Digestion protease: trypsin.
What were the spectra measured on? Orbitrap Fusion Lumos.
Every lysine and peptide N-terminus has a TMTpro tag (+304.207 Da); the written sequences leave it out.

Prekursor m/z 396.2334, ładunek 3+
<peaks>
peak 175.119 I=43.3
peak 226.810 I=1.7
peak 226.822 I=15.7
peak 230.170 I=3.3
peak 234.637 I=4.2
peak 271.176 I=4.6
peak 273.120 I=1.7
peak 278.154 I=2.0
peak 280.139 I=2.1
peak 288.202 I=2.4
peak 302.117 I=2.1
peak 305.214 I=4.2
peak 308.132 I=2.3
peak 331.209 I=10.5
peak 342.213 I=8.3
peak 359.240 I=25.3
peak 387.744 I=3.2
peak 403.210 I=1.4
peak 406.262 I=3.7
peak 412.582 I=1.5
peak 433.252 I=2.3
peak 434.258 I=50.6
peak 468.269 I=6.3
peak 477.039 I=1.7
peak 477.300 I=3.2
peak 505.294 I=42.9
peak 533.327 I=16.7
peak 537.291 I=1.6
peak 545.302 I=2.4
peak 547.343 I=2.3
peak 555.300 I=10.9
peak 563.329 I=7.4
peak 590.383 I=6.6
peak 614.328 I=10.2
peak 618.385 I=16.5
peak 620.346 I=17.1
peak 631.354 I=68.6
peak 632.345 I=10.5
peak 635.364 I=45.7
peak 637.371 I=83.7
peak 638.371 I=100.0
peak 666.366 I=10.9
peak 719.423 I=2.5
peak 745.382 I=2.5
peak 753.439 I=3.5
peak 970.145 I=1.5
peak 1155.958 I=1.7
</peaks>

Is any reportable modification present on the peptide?
Negative.

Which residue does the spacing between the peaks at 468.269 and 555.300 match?
The distance between the peaks is 87.031, which fits the residue mass of serine (S), 87.032.

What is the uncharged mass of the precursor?
1185.678 Da [(m/z − 1.00728) × 3].

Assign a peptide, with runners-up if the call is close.
#1 EVVSHGVR 99%

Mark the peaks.
175.119  y1
234.637  y4++
278.154  y5++
305.214  intact tag
331.209  y3
406.262  a1
434.258  b1
468.269  y4
533.327  b2
537.291  y5-H2O
555.300  y5
719.423  b4
753.439  y7

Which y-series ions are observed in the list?
y1, y3, y4, y5 and y7.

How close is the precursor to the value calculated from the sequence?
Calculated m/z 396.2336 implies an error of -0.6 ppm.